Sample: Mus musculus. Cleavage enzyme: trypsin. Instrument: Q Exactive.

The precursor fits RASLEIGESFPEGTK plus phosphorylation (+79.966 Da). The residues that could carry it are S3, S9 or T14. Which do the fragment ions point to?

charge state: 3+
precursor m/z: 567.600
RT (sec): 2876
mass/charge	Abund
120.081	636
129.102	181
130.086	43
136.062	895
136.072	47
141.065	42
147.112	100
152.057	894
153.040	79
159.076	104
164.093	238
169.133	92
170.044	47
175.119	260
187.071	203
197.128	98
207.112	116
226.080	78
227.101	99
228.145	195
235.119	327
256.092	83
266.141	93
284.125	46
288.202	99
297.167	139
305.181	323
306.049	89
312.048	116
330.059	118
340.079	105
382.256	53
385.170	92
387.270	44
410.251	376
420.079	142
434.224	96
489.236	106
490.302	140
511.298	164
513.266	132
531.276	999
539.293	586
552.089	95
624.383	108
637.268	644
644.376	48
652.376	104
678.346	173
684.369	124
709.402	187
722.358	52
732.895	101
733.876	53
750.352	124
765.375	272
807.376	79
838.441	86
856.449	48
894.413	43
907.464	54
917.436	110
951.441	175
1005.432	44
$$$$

S3 is the site: RAS[+79.9663]LEIGESFPEGTK. The fragment evidence, b6 at 750.352, y7 at 765.375 and y9 at 951.441, agrees with S3 but not with S9. Ion evidence (y3 at 305.181, y5 at 531.276 and y7 at 765.375) fits S3, not T14.

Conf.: almost certain
Peak identities:
147.112 → y1
305.181 → y3
434.224 → y4
531.276 → y5
266.141 → y5^2
678.346 → y6
765.375 → y7
894.413 → y8
951.441 → y9
228.145 → b2
637.268 → b5
750.352 → b6
807.376 → b7
129.102 → y1-H2O
130.086 → y1-NH3
513.266 → y5-H2O
297.167 → b3-H3PO4
410.251 → b4-H3PO4
539.293 → b5-H3PO4
652.376 → b6-H3PO4
709.402 → b7-H3PO4
838.441 → b8-H3PO4
1005.432 → b9-H2O
722.358 → a6
141.065 → GT-H2O internal
159.076 → GT internal
187.071 → GE internal
227.101 → PE internal
284.125 → PEG internal
385.170 → PEGT internal
120.081 → imm(F)